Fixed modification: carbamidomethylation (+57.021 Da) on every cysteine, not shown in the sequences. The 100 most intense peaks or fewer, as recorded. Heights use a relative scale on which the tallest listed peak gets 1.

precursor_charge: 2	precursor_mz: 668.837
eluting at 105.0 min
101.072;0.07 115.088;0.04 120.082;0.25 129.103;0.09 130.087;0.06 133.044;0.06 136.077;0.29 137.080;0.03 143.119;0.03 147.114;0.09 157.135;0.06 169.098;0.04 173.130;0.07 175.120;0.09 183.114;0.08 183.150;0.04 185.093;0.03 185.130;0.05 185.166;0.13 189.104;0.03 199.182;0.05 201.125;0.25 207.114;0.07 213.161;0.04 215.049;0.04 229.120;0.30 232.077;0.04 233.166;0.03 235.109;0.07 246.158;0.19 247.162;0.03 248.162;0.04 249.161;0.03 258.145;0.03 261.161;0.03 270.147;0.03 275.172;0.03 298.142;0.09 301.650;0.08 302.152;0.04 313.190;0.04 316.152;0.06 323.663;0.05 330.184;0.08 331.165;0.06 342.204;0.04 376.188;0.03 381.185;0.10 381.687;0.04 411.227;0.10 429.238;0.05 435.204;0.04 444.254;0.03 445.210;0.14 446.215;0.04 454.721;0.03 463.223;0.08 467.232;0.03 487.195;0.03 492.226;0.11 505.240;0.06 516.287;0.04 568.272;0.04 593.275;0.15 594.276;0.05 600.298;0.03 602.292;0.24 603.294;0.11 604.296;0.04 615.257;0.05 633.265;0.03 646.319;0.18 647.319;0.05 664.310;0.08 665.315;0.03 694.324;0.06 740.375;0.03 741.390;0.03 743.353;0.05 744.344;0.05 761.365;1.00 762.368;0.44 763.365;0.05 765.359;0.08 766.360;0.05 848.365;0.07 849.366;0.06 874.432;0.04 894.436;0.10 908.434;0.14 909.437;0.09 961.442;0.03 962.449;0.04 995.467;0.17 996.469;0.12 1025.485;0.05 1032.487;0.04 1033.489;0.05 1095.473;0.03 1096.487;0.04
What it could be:
#1 LN[+0.9840]ISFPATGCQK | almost certain, 99%
Mods: deamidation on N2; Chemical formula: C58H93N15O19S; Theoretical neutral mass: 1335.6493 Da; Explained intensity: 55%; Protein's organism: Homo sapiens; Measured neutral mass: 1335.659 Da
Matched peaks: 101.07 [Imm-Q] | 120.08 [Imm-F] | 129.10 [y1-H2O] | 130.09 [y1-NH3] | 133.04 [Imm-C(cam)] | 147.11 [y1] | 169.10 [internal PA] | 201.13 [a2] | 207.11 [internal SF-CO] | 229.12 [b2] | 235.11 [internal SF] | 258.15 [y2-NH3] | 270.15 [internal PAT] | 275.17 [y2] | 298.14 [internal N[+0.9840]IS-H2O] | 316.15 [internal N[+0.9840]IS] | 342.20 [b3] | 381.19 [y7++] | 381.69 [y7++ iso1] | 411.23 [b4-H2O] | 429.24 [b4] | 435.20 [y3] | 454.72 [y8++] | 463.22 [internal N[+0.9840]ISF] | 492.23 [y4] | 593.28 [y5] | 594.28 [y5 iso1] | 615.26 [internal PATGCQ] | 664.31 [y6] | 665.32 [y6 iso1] | 743.35 [y7-H2O] | 744.34 [y7-NH3] | 761.37 [y7] | 762.37 [y7 iso1] | 763.37 [y7 iso2] | 908.43 [y8] | 909.44 [y8 iso1] | 995.47 [y9] | 996.47 [y9 iso1]

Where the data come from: The sample was prepared from Homo sapiens. The sample: method: Q Exactive, LC-MS/MS. Digestion enzyme: trypsin. Fragmented by HCD.